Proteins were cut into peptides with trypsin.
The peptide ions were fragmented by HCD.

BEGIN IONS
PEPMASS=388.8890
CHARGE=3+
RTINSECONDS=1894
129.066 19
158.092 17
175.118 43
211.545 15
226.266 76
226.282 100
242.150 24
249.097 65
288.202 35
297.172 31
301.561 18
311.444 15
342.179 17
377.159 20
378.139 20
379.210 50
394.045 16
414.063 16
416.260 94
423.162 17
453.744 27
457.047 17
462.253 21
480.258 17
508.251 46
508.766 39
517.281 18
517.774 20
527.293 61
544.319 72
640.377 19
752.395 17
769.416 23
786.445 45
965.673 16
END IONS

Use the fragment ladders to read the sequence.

The 3+ precursor ion, m/z 388.8890, has neutral mass 1163.645 Da.

Take water plus a proton (19.018) as the start and read the y series from the C-terminus:
y1 175.118: +156.100 = R
y2 288.202: +113.084 = L/I
y3 416.260: +128.058 = Q
y4 544.319: +128.059 = Q
y6 786.445: +242.126 = a gap that could be E + L/I, or K + N
Taking the last y ion from MH+ leaves 378.21 = an unread stretch

From the N-terminus, the b series, with one proton (1.007) as its origin:
b2 242.150: +241.143 = a gap that could be L/I + Q
b3 379.210: +137.060 = H
b4 508.251: +129.041 = E

Between the cleavages of b 508.251 and y 544.319, by the precursor mass: 113.09 = L/I

Sequence with mass gaps: [241.143]HELQQLR. Leu and Ile weigh the same, so both are written L.

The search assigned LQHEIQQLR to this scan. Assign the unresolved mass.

- LQ: calculated 241.143, observed 241.143
Peptide mass: 1163.641 Da (calculated).

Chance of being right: 99%
Fragment annotation:
158.092,y1-NH3
175.118,y1
242.150,b2
288.202,y2
379.210,b3
416.260,y3
453.744,y7-NH3++
462.253,y7++
480.258,a4
508.251,b4
517.281,y8-H2O++
517.774,y8-NH3++
527.293,y4-NH3
544.319,y4
640.377,y5-NH3
769.416,y6-NH3
786.445,y6